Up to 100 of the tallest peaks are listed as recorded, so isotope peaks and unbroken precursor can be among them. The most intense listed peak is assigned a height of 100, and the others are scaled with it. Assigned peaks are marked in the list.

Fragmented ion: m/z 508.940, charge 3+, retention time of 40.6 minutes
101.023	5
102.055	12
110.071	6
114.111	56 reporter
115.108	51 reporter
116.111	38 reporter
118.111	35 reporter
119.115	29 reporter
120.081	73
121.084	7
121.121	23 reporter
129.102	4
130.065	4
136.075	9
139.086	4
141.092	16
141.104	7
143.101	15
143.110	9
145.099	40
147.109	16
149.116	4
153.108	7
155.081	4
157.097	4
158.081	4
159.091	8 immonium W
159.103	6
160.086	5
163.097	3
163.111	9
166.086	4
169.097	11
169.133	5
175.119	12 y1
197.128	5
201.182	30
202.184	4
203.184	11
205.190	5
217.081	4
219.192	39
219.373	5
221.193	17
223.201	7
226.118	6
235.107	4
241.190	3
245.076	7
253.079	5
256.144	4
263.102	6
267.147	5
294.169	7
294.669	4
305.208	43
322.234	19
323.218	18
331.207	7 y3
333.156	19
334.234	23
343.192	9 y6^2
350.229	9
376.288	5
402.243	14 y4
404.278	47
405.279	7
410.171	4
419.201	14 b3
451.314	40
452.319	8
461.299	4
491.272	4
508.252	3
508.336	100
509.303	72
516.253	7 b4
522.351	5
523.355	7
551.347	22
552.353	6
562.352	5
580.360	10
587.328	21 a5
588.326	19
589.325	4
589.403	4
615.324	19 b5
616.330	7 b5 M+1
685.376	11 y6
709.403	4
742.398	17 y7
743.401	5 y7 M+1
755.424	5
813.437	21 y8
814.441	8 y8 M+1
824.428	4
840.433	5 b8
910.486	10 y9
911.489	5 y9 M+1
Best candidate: FRDPVPAGPWAGVR (0.99)
PTMs: none; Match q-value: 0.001; Residues the ladder does not order: F1-D3, P9-W10, G12-V13

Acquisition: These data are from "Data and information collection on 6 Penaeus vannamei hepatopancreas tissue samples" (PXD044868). The sample analysed here came from Penaeus vannamei. Recorded for this sample: material: hepatopancreas; treatment: white spot syndrome virus infection; time: 12 h post infection. Enzymatic digestion was performed using trypsin. Source instrument: Q Exactive HF.